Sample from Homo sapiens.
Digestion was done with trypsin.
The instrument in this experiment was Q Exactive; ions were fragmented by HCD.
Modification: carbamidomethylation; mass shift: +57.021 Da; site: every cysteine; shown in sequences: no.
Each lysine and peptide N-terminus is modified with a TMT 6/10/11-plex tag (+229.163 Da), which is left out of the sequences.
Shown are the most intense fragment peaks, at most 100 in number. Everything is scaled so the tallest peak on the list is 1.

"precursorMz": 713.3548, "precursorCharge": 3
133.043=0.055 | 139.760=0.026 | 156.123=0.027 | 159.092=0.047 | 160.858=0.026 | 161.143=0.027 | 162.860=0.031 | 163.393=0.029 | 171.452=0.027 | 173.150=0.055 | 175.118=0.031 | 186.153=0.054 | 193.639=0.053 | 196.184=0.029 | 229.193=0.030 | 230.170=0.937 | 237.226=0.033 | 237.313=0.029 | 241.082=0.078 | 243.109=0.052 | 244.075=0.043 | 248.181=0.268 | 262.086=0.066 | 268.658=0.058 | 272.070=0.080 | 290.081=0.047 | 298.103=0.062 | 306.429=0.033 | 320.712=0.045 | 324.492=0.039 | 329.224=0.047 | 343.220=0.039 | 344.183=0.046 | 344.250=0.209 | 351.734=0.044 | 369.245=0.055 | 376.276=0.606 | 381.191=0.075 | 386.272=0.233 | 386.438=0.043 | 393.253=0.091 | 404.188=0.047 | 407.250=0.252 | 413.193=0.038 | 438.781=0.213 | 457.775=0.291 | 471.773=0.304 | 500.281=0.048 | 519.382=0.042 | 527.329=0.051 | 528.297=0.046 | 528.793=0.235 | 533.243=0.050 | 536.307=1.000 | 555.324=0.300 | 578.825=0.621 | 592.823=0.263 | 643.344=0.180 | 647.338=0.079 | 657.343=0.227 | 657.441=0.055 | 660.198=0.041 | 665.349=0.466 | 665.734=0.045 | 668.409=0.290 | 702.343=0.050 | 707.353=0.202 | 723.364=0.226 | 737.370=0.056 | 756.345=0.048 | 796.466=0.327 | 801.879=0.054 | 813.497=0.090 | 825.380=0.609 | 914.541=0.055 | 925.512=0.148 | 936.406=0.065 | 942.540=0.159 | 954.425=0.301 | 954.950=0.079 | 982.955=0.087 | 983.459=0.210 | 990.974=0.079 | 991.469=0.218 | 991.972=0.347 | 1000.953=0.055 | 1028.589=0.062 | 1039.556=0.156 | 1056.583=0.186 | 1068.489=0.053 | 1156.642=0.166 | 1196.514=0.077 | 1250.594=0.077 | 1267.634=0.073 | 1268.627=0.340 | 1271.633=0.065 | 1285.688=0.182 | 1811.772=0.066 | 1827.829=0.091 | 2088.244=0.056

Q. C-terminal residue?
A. K, that is, lysine.

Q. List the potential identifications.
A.
1. RWLQEGGQECECK - 0.99

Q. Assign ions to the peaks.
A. 133.043 is imm. C(cam), 159.092 is imm. W, 193.639 is b1^2, 230.170 is intact tag, 243.109 is GGQ internal, 262.086 is EC-28 internal, 268.658 is y2^2, 272.070 is EC-18 internal, 290.081 is EC internal, 343.220 is b3^2, 376.276 is y1, 386.272 is b1, 404.188 is y4-18^2, 407.250 is b4^2, 413.193 is y4^2, 471.773 is b5^2, 500.281 is b6^2, 528.793 is b7^2, 536.307 is y2, 555.324 is b2-17, 592.823 is b8^2, 647.338 is y3-18, 657.343 is b9^2, 657.441 is a3, 665.349 is y3, 668.409 is b3-17, 707.353 is precursor-18^3, 796.466 is b4-17, 801.879 is b11^2, 813.497 is b4, 825.380 is y4, 914.541 is a5, 925.512 is b5-17, 936.406 is y5-18, 942.540 is b5, 954.425 is y5, 1028.589 is a7, 1039.556 is b7-17, 1056.583 is b7, 1196.514 is y8

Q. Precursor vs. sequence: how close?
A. Error in ppm: -1.2 (calculated m/z 713.3556).